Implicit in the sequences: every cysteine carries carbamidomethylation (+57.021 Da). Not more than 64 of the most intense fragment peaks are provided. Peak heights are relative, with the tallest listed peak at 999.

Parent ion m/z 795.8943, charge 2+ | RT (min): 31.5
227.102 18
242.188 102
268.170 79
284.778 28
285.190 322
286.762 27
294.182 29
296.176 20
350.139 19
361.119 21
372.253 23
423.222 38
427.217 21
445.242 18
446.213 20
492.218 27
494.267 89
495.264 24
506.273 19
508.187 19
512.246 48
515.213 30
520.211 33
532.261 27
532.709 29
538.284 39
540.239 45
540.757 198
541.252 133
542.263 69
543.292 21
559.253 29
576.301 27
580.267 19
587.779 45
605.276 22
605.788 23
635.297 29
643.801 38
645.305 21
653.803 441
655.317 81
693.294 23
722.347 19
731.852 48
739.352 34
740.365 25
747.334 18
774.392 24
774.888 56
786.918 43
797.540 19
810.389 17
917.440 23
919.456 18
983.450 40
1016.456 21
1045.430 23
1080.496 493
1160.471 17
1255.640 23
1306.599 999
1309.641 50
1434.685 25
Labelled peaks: 294.182 y2 +FK, 423.222 y3 +E, 494.267 y4 +A, 983.450 y8, 1080.496 y9 +P, 540.757 y9++, 605.276 y10++ +E, 1306.599 y11 +P, 653.803 y11++, 739.352 y12++ +K[+43.0058], 285.190 b2 +LK[+43.0058], 268.170 b2-NH3, 227.102 internal PE, 361.119 internal CAE, 427.217 internal PDTL, 508.187 internal CAEF
Top hit: LK[+43.0058]PEPDTLCAEFK (90%)
Calculated monoisotopic mass: 1589.7759 Da
Precursor error: -1.2 ppm
Bond coverage: 8 of 12
Observed mass: 1589.774 Da
Stretches of unproven order: D6-C9, F12-K13

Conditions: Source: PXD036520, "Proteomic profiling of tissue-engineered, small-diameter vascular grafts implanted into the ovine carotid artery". Biological source: Ovis aries. The peptides result from digestion with trypsin. The data come from timsTOF Pro.